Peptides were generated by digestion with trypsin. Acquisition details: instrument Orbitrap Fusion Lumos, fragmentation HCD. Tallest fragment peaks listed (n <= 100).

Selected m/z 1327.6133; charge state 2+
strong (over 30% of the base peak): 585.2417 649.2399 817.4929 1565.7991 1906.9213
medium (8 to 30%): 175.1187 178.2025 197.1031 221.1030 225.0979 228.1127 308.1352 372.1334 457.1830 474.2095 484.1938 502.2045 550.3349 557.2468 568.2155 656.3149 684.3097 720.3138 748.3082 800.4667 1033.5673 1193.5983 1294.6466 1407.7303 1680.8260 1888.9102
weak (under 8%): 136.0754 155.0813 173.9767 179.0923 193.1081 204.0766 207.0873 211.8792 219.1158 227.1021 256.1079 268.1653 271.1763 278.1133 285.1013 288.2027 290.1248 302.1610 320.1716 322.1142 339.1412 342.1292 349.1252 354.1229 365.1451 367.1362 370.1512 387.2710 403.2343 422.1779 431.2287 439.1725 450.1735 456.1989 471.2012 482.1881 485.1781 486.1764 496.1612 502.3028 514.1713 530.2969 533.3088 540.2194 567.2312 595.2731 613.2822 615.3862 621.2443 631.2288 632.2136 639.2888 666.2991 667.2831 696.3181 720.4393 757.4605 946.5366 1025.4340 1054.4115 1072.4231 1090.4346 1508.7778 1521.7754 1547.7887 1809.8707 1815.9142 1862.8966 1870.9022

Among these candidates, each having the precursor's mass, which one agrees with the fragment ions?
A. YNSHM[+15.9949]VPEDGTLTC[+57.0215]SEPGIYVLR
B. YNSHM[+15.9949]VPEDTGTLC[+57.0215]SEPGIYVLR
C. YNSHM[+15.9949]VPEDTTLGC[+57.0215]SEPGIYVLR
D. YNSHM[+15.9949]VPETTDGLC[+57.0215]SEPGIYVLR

Answer A: YNSHM[+15.9949]VPEDGTLTC[+57.0215]SEPGIYVLR. Totals of matched b and y ions: 21 for A, 19 for B, 18 for C and 17 for D.

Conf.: high
Peak labels:
136.0754 imm(Y)
155.0813 PG internal
175.1187 y_1
197.1031 SH-CO internal
207.0873 SH-H2O internal
225.0979 SH internal
227.1021 PE internal
268.1653 PGI internal
271.1763 y_2-NH3
278.1133 b_2
285.1013 HM[+15.9949] internal
288.2027 y_2
339.1412 NSH internal
342.1292 PED internal
354.1229 SHM[+15.9949]-H2O internal
365.1451 b_3
372.1334 SHM[+15.9949] internal
387.2710 y_3
431.2287 PGIY internal
471.2012 SHM[+15.9949]V internal
474.2095 a_4
484.1938 b_4-H2O
485.1781 b_4-NH3
486.1764 NSHM[+15.9949] internal
502.2045 b_4
530.2969 PGIYV internal
533.3088 y_4-NH3
550.3349 y_4
585.2417 b_5-CH4SO
613.2822 PEDGTL internal
621.2443 a_5
631.2288 b_5-H2O
632.2136 b_5-NH3
649.2399 b_5
684.3097 b_6-CH4SO
720.3138 a_6
720.4393 y_6
748.3082 b_6
800.4667 y_7-NH3
817.4929 y_7
946.5366 y_8
1025.4340 b_9-CH4SO
1033.5673 y_9
1193.5983 y_10
1294.6466 y_11
1407.7303 y_12
1508.7778 y_13
1547.7887 y_14-H2O
1565.7991 y_14
1680.8260 y_15
1809.8707 y_16
1888.9102 y_17-H2O
1906.9213 y_17